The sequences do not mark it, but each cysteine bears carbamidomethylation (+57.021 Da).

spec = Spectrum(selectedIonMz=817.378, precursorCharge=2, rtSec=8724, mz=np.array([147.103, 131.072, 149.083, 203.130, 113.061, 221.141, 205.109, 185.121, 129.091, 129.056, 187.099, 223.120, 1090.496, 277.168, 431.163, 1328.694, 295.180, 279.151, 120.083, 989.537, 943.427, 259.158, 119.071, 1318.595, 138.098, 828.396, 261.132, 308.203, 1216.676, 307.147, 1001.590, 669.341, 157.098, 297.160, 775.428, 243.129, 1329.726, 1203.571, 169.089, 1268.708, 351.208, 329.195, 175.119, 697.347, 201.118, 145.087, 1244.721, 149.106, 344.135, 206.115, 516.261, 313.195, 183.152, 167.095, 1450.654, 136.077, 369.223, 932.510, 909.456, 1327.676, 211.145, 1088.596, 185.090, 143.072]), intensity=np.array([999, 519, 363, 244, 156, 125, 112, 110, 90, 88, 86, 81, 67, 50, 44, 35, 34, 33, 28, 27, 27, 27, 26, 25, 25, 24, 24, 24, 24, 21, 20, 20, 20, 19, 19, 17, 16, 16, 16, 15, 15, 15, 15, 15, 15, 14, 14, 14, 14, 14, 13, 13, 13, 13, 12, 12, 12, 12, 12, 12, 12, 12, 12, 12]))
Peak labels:
y10: 1090.496
b4: 431.163
F immonium: 120.083
y9: 943.427
y12: 1318.595
y8: 828.396
a2: 157.098
y11: 1203.571
y1: 175.119
y7: 697.347
b2: 185.090
Peptide candidates:
  SPMDIFDMFFGGGGR [medium]
Neutral mass: 1632.741 Da

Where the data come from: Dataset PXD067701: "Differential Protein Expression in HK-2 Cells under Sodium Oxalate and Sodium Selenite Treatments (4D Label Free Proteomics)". The material is from Homo sapiens. Experimental condition: strain: HK-2; material: cells; treatment: sodium oxalate. Protein digestion was performed with trypsin. Fragment spectra were generated by HCD and measured on Q Exactive.